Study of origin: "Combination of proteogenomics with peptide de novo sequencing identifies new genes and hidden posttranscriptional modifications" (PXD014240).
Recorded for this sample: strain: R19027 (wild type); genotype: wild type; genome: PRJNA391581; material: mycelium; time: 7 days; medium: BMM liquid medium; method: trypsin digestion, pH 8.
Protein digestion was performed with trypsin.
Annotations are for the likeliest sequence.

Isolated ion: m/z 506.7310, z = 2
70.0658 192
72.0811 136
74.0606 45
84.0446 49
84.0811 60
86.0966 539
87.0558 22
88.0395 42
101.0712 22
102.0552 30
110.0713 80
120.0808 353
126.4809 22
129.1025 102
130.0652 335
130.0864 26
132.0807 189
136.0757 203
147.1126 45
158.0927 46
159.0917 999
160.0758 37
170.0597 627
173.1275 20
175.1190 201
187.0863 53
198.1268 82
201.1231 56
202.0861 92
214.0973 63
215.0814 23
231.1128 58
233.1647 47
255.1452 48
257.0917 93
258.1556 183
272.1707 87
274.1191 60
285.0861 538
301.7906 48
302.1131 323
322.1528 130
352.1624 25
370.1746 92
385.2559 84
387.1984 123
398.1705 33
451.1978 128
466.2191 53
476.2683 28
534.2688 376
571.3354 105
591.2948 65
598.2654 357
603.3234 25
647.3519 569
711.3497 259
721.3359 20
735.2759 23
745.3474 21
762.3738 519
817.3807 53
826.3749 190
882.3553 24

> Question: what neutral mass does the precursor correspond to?
Computed: 1011.447 Da. Method: (m/z − 1.00728) × 2.

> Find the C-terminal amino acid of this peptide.
The residue is arginine (R).

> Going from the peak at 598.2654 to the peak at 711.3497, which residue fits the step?
Spacing 113.0843 -> leucine or isoleucine (L/I), residue mass 113.0841.

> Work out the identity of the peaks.
175.12 -> y1 +R | 322.15 -> y2 +M[+15.9949] | 451.20 -> y3 +E | 598.27 -> y4 +F | 711.35 -> y5 +L | 826.37 -> y6 +D | 302.11 -> b2 +WD | 158.09 -> y1-NH3 | 258.16 -> y2-CH4SO | 534.27 -> y4-CH4SO | 647.35 -> y5-CH4SO | 762.37 -> y6-CH4SO | 274.12 -> a2 | 387.20 -> a3 | 84.04 -> Imm-E-H2O | 86.10 -> Imm-L/I | 88.04 -> Imm-D | 102.06 -> Imm-E | 120.08 -> Imm-F | 159.09 -> Imm-W

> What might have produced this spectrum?
WDLFEM[+15.9949]R
Conf.: 0.99